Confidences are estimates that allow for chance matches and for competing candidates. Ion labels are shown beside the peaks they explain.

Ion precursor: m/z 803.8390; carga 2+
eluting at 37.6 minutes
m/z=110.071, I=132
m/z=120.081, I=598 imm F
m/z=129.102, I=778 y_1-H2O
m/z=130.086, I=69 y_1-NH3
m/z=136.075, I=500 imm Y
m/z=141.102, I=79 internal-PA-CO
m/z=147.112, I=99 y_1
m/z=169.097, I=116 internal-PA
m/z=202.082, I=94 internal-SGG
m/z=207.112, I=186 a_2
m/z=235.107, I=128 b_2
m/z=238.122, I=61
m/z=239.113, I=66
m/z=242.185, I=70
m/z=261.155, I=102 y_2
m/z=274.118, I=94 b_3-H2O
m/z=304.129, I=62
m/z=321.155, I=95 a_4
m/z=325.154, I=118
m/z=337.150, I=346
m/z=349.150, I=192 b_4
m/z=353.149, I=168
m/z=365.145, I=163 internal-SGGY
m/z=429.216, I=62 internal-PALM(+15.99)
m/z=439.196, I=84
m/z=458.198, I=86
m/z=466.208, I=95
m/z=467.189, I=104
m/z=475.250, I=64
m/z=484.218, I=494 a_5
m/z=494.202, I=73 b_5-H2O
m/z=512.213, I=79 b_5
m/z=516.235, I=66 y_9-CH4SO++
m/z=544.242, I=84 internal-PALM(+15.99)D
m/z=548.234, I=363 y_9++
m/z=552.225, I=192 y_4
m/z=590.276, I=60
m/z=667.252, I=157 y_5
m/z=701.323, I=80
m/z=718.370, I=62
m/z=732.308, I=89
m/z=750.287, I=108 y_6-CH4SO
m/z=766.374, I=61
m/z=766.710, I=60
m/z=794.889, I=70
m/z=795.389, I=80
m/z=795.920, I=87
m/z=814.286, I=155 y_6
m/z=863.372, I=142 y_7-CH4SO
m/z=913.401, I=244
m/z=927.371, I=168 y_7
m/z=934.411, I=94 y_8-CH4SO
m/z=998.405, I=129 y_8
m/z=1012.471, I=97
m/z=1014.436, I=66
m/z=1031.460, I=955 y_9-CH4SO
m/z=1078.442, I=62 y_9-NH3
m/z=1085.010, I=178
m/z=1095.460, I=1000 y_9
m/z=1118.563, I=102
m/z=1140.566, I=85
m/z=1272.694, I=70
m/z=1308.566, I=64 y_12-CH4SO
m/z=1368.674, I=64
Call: FSGGYPALM(+15.99)DC(+57.02)MNK
Certainty: 99%
Other contenders: none
Calculated monoisotopic mass: 1605.6626 Da; Error: +0.5 ppm; Backbone bonds with an ion: 10 of 13; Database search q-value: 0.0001; Species: Homo sapiens; Order taken from the database: F1-S2, C11-M12

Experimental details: The sample was taken from Homo sapiens. Enzymatic digestion was performed using trypsin. Instrument: Q Exactive, HCD.